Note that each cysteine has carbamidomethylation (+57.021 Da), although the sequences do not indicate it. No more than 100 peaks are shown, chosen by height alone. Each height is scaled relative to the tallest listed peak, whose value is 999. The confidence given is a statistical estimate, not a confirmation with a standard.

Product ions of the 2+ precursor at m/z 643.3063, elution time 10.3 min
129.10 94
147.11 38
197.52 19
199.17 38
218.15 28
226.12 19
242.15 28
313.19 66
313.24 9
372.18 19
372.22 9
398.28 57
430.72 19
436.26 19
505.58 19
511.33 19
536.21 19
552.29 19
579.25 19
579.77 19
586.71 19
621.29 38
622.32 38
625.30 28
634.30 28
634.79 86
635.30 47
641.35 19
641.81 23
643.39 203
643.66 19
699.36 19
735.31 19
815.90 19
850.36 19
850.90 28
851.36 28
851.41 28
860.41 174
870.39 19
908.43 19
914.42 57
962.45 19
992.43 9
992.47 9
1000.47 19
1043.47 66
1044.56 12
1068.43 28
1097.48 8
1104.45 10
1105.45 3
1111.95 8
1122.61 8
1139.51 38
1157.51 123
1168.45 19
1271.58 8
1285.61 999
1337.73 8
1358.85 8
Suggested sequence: KNEYEADAFAK [0.99]
Calculated monoisotopic mass: 1284.5986 Da; Precursor error: -0.5 ppm; Matched intensity: 57%; Backbone bonds with an ion: 7 of 10; Order taken from the database: Y4-E5, A6-D7, A8-F9
Peak labels: p (1285.61) | y10 (1157.51) | y1-H2O (129.10) | p-NH3++ (634.79) | y9 (1043.47) | y8 (914.42) | y1 (147.11) | y6 (622.32) | b10 (1139.51) | y2 (218.15) | p-H2O++ (634.30) | b2-NH3 (226.12) | b3 (372.18) | y4 (436.26) | y10++ (579.25) | b7 (850.36)

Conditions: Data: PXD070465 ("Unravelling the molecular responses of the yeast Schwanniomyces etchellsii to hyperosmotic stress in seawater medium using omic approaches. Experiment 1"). The sample: organism: Schwanniomyces etchellsii; strain: CECT 11406; material: yeast cells. Digestion: trypsin. The data come from TripleTOF 6600+.